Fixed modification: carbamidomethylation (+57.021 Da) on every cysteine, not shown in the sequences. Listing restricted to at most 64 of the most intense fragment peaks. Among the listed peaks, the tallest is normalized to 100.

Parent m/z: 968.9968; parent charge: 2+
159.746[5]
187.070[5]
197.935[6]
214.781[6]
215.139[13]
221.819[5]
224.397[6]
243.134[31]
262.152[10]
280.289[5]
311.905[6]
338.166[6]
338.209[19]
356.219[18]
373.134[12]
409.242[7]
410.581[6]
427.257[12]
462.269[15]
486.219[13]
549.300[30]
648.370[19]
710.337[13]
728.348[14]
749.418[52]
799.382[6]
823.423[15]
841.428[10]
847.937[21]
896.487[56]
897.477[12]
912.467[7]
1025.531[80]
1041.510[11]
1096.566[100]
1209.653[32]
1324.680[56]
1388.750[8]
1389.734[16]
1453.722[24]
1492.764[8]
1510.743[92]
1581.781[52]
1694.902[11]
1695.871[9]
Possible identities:
  EILAGEDLAEFTVSSLSR (0.99)
PTMs: none
Precursor mass error: +0.1 ppm
Intensity explained: 85%
Backbone bonds with an ion: 14 of 17
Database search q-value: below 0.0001
Protein: Protein translocase subunit SecA (secA, A0A0D8FVV7)
Species: Ferrimicrobium acidiphilum
Residues the ladder does not order: E1-I2, S15-L16, S17-R18
Identified fragments:
y_10: 1096.566
y_14: 1510.743
y_9: 1025.531
y_8: 896.487
y_12: 1324.680
y_15: 1581.781
y_7: 749.418
y_11: 1209.653
b_2: 243.134
y_5: 549.300
y_13: 1453.722
y_16++: 847.937
y_6: 648.370
b_3-H2O: 338.209
b_3: 356.219
y_4: 462.269
b_8-H2O: 823.423
b_7: 728.348
b_7-H2O: 710.337
a_2: 215.139
internal AGED: 373.134
b_4: 427.257
b_10: 1041.510
b_8: 841.428
y_2: 262.152
b_9: 912.467
b_4-H2O: 409.242

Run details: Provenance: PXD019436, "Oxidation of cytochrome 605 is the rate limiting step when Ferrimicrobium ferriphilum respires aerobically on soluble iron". Sample species: Ferrimicrobium acidiphilum DSM 19497. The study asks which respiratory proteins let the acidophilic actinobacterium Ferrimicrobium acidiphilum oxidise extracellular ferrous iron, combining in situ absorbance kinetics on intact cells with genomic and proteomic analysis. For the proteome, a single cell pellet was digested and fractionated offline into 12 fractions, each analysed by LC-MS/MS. Experimental condition: strain: DSM 19497; material: cells. Cleavage enzyme: trypsin. Data were collected with HCD fragmentation on Orbitrap Fusion.